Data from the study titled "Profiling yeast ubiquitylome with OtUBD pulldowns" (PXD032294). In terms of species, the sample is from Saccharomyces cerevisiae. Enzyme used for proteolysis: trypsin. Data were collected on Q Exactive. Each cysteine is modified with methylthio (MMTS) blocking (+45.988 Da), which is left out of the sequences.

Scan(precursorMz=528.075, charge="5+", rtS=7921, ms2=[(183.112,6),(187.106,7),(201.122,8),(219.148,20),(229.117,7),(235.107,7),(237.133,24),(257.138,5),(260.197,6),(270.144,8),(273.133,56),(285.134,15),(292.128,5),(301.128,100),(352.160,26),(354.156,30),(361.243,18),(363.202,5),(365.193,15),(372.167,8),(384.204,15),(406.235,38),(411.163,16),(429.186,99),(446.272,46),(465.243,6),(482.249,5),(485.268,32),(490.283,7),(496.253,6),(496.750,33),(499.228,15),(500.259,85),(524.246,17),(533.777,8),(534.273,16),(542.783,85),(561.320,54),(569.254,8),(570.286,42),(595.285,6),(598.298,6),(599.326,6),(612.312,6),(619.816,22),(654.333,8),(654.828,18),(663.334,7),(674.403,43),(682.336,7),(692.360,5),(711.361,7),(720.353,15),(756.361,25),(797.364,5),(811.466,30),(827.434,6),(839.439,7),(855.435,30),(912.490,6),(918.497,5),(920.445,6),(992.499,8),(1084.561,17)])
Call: HYAGVLDVHFVSNIDGTHIAETLK - 0.99
PTMs: none
Calculated mass: 2635.3395 Da
Backbone bonds with an ion: 18 of 23
From protein: Glucose-6-phosphate isomerase (PGI1, P12709)
Residues: 182-205
Protein's organism: Saccharomyces cerevisiae
Measured neutral mass: 2635.339 Da
Order not fixed by the main ion series: H1-Y2, V5-D7, G16-T17, L23-K24
Ion assignments:
mz,ion
260.20,y2
361.24,y3
490.28,y4
561.32,y5
674.40,y6
811.47,y7
406.24,y7^2+
485.27,y9^2+
1084.56,y10
542.78,y10^2+
599.33,y11^2+
301.13,b2
372.17,b3
429.19,b4
756.36,b7
855.44,b8
992.50,b9
496.75,b9^2+
570.29,b10^2+
619.82,b11^2+
663.33,b12^2+
720.35,b13^2+
237.13,y4-NH3^2+
533.78,y10-H2O^2+
534.27,y10-NH3^2+
354.16,b3-H2O
654.33,b12-H2O^2+
711.36,b13-H2O^2+
273.13,a2
827.43,a8
187.11,internal VS
201.12,internal LD-CO
229.12,internal LD
235.11,internal YA
257.14,internal HF-CO
285.13,internal HF
292.13,internal YAG
352.16,internal DVH
384.20,internal VHF
411.16,internal DGTH
465.24,internal LDVH
499.23,internal DVHF